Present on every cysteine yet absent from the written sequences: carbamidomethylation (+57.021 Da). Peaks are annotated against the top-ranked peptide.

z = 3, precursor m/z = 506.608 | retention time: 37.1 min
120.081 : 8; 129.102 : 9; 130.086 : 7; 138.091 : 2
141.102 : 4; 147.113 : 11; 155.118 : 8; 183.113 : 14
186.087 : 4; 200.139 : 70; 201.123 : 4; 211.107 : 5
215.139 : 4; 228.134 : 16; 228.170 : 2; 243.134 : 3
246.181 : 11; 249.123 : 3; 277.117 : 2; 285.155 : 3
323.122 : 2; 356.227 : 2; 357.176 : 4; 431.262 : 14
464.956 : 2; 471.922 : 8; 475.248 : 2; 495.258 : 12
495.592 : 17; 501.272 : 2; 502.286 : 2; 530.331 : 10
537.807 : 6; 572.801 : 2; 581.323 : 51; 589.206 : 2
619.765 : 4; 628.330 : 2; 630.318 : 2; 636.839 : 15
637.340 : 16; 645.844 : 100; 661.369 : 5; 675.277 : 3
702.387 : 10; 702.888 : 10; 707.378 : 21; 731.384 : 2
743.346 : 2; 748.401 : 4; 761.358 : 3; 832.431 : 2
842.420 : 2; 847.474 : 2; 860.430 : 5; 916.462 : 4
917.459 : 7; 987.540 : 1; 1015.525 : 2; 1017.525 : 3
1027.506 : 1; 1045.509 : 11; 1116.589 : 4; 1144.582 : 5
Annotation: y1 +K 147.113, y2 +V 246.181, y4 +GQ 431.262, y5 +V 530.331, y6 +M 661.369, y7 +S 748.401, y8 +V 847.474, y9²⁺ +R 502.286, y10²⁺ +A 537.807, y11²⁺ +S 581.323, y12²⁺ +E 645.844, y13²⁺ +L 702.387, b2 +NL 228.134, b3 +E 357.176, b11 1144.582, y1-H2O 129.102, y1-NH3 130.086, y2-H2O 228.170, y3-H2O 356.227, y12-H2O²⁺ 636.839, b2-NH3 211.107, a2 200.139, a11 1116.589, int(GQ) 186.087, int(LE-CO) 215.139, int(LE) 243.134, int(VGQ) 285.155, y12-H2O²⁺ 13C 637.340, y13²⁺ 13C 702.888
Plausible peptides:
#1 NLESARVSMVGQVK: near certain
Mods: none
Chemical formula: C63H112N20O21S
From protein: Protein phosphatase methylesterase 1 (PPME1, Q9Y570)
Protein positions: 223-236
Protein's organism: Homo sapiens
Precursor neutral mass: 1516.802 Da
Order taken from the database: none

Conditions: Source species: Homo sapiens. The enzyme used for digestion was trypsin. Fragmentation | HCD.